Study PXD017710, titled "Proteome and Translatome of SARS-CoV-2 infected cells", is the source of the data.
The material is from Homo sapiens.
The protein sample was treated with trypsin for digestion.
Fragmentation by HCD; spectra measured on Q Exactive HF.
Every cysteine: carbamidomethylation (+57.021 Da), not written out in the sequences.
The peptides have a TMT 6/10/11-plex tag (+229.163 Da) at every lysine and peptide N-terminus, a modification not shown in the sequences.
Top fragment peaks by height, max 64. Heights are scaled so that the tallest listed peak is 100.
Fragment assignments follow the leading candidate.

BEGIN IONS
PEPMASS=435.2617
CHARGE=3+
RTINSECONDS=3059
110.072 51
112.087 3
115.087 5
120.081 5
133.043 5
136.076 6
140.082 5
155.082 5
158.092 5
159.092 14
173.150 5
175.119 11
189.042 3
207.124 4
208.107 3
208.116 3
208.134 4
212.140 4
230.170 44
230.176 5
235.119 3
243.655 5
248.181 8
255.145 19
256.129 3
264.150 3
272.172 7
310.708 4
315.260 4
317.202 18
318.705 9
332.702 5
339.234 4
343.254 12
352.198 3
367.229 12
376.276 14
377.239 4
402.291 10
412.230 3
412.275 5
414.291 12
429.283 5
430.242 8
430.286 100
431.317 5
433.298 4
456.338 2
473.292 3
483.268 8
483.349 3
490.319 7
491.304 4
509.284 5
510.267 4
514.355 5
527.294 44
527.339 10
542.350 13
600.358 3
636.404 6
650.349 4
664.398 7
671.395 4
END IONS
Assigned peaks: 430.286 = b2, 110.072 = Imm-H, 230.170 = whole tag, 527.294 = y5, 255.145 = y2-NH3, 317.202 = b1, 175.119 = y1, 527.339 = b3, 402.291 = a2, 430.242 = y4, 272.172 = y2, 664.398 = b4, 636.404 = a4, 155.082 = PG internal, 509.284 = y5-H2O, 412.275 = b2-H2O, 332.702 = b4²⁺, 158.092 = y1-NH3, 207.124 = PH-CO internal, 510.267 = y5-NH3, 412.230 = y4-H2O, 264.150 = y5²⁺, 112.087 = Imm-R-NH3, 256.129 = PGT internal, 235.119 = PH internal
Top candidate: SLPHLPGTPR (secure)
Chemical formula: C56[13C]4H99N16[15N]O15
Calculated mass: 1302.7611 Da
Precursor mass error: +1.7 ppm
Organism: Homo sapiens
Order not shown by the fragments: G7-T8